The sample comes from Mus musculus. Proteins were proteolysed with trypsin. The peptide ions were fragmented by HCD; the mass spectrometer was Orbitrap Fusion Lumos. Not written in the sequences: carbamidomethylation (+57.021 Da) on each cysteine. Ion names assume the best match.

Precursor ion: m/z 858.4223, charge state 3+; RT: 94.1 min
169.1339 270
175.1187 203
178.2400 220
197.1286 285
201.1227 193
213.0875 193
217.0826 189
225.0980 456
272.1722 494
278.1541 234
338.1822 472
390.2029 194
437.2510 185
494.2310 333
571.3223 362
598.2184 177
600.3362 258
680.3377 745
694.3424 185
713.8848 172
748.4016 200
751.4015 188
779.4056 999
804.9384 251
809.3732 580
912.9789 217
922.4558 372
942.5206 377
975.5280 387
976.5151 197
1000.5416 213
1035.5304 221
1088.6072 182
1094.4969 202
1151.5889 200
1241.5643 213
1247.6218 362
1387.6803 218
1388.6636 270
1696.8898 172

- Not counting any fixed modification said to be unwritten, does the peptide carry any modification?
  Yes, the peptide bears phosphorylation on S12.

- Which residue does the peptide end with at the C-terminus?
  Lysine (K).

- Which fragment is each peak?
  169.1339 (int(VP-CO)) | 197.1286 (int(VP)) | 201.1227 (int(LS)) | 213.0875 (int(PD)) | 217.0826 (int(SE)) | 225.0980 (b2) | 278.1541 (y2) | 338.1822 (b3) | 390.2029 (b7 2+) | 437.2510 (b4) | 494.2310 (y4) | 571.3223 (b11-H2O 2+) | 680.3377 (b6) | 694.3424 (y13-H3PO4 2+) | 779.4056 (b7) | 809.3732 (y7) | 922.4558 (y8) | 975.5280 (b9) | 1035.5304 (y9) | 1088.6072 (b10) | 1247.6218 (y11) | 1387.6803 (y13-H3PO4) | 1696.8898 (y16-H3PO4)

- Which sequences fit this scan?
  1. SHLVNEVPVLAS[Phospho]PDLLSEVSEMK [99%]

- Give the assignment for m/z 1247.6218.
  The peak at m/z 1247.6218 comes from y11, that is, the last 11 residues (PDLLSEVSEMK), charge 1+.

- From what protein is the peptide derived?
  Ankyrin-2 (Ank2, Q8C8R3), residues 1456 to 1478.

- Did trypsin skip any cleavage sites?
  The peptide contains none.

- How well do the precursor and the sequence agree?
  That is an error of -1.7 ppm, since the calculated m/z is 858.4238.